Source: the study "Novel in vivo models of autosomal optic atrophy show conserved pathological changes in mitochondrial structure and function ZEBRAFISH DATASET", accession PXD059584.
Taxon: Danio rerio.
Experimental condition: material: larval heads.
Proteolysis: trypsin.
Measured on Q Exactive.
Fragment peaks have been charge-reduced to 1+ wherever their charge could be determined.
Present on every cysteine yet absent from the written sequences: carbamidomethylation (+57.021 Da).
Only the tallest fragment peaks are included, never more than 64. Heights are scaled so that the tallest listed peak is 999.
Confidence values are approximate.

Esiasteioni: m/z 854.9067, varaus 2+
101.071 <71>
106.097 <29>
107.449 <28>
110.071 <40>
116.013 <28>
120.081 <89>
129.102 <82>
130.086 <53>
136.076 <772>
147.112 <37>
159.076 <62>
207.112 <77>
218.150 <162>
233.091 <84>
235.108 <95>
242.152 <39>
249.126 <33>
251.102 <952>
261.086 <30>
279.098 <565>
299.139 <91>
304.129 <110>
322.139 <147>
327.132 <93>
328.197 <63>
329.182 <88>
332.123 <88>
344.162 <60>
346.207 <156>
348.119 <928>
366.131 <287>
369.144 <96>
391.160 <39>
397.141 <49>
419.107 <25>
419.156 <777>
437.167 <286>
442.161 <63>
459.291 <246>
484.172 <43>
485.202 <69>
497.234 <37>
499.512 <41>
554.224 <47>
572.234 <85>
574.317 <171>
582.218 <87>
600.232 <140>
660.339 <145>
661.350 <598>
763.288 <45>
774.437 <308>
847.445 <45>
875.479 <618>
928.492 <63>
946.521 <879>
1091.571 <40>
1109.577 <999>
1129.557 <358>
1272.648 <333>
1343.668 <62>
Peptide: DYSAYYATISDLQAK
Confidence in the match: firm
Mods: none; Molecular formula: C77H113N17O27; Mass error: -0.2 ppm; Intensity explained: 88%; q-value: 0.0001; Precursor neutral mass: 1707.799 Da
Labelled peaks: y1 at 147.112, y2 at 218.150, y3 at 346.207, y4 at 459.291, y5 at 574.317, y6 at 661.350, y7 at 774.437, y8 at 875.479, y9 at 946.521, y10 at 1109.577, y11 at 1272.648, y12 at 1343.668, b2 at 279.098, b3 at 366.131, b4 at 437.167, b5 at 600.232, b6 at 763.288, y1-H2O at 129.102, y1-NH3 at 130.086, y3-H2O at 328.197, y3-NH3 at 329.182, y9-H2O at 928.492, y10-H2O at 1091.571, b2-H2O at 261.086, b3-H2O at 348.119, b4-H2O at 419.156, b5-H2O at 582.218, a2 at 251.102, a5 at 572.234, int. SA at 159.076, int. AY-CO at 207.112, int. AY at 235.108, int. LQ at 242.152, int. YY-CO at 299.139, int. YSA-H2O at 304.129, int. YSA at 322.139, int. YY at 327.132, int. YSAY at 485.202, immonium Q at 101.071, immonium Y at 136.076